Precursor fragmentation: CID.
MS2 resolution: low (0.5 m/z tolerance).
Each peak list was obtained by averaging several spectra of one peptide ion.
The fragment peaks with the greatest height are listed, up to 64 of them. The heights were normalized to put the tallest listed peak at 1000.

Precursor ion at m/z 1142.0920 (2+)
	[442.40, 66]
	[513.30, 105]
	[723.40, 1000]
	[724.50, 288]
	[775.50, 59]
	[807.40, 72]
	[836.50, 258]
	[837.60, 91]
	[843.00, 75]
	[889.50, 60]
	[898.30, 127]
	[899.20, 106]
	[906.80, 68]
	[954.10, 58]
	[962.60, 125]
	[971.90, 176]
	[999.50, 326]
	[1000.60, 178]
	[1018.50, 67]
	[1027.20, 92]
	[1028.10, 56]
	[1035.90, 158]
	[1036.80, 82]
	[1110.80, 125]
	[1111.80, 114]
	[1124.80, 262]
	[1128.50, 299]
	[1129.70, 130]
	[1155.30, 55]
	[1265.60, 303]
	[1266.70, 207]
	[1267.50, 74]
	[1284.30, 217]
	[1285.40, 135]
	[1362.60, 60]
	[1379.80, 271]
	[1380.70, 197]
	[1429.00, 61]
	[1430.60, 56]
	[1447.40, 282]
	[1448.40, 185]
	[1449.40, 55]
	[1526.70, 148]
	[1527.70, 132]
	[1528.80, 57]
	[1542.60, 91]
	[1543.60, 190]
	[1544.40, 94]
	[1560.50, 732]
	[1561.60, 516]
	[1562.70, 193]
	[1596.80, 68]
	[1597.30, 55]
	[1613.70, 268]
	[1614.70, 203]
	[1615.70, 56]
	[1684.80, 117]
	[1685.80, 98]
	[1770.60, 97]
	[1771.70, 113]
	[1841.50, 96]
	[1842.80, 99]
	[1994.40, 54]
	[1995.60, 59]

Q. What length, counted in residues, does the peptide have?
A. It contains 20 residues.

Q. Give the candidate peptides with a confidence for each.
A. IVEEQASFNHEYLPIAGLPR
Confidence: 99%

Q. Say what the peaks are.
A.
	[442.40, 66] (y4)
	[513.30, 105] (y5)
	[723.40, 1000] (y7)
	[724.50, 288] (y7 iso1)
	[775.50, 59] (?)
	[807.40, 72] (y14 2+)
	[836.50, 258] (y8)
	[837.60, 91] (y8 iso1)
	[843.00, 75] (y15 2+)
	[889.50, 60] (?)
	[898.30, 127] (?)
	[899.20, 106] (?)
	[906.80, 68] (y16 2+)
	[954.10, 58] (?)
	[962.60, 125] (y17-H2O 2+)
	[971.90, 176] (y17 2+)
	[999.50, 326] (y9)
	[1000.60, 178] (y9 iso1)
	[1018.50, 67] (b9)
	[1027.20, 92] (?)
	[1028.10, 56] (?)
	[1035.90, 158] (y18 2+)
	[1036.80, 82] (?)
	[1110.80, 125] (?)
	[1111.80, 114] (?)
	[1124.80, 262] (?)
	[1128.50, 299] (y10)
	[1129.70, 130] (y10 iso1)
	[1155.30, 55] (b10)
	[1265.60, 303] (y11)
	[1266.70, 207] (y11 iso1)
	[1267.50, 74] (?)
	[1284.30, 217] (b11)
	[1285.40, 135] (b11 iso1)
	[1362.60, 60] (y12-NH3)
	[1379.80, 271] (y12)
	[1380.70, 197] (y12 iso1)
	[1429.00, 61] (?)
	[1430.60, 56] (b12-NH3)
	[1447.40, 282] (b12)
	[1448.40, 185] (b12 iso1)
	[1449.40, 55] (?)
	[1526.70, 148] (y13)
	[1527.70, 132] (y13 iso1)
	[1528.80, 57] (?)
	[1542.60, 91] (b13-H2O)
	[1543.60, 190] (b13-NH3)
	[1544.40, 94] (b13-NH3 iso1)
	[1560.50, 732] (b13)
	[1561.60, 516] (b13 iso1)
	[1562.70, 193] (?)
	[1596.80, 68] (y14-NH3)
	[1597.30, 55] (?)
	[1613.70, 268] (y14)
	[1614.70, 203] (y14 iso1)
	[1615.70, 56] (?)
	[1684.80, 117] (y15)
	[1685.80, 98] (y15 iso1)
	[1770.60, 97] (b15)
	[1771.70, 113] (b15 iso1)
	[1841.50, 96] (?)
	[1842.80, 99] (?)
	[1994.40, 54] (?)
	[1995.60, 59] (?)

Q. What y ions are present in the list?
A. y4, y5, y7, y8, y9, y10, y11, y12, y13, y14, y15, y16, y17 and y18.

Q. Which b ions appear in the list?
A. b9, b10, b11, b12, b13 and b15.

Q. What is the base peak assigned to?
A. The peak at m/z 723.40 is y7: the last 7 residues (PIAGLPR), charge 1+.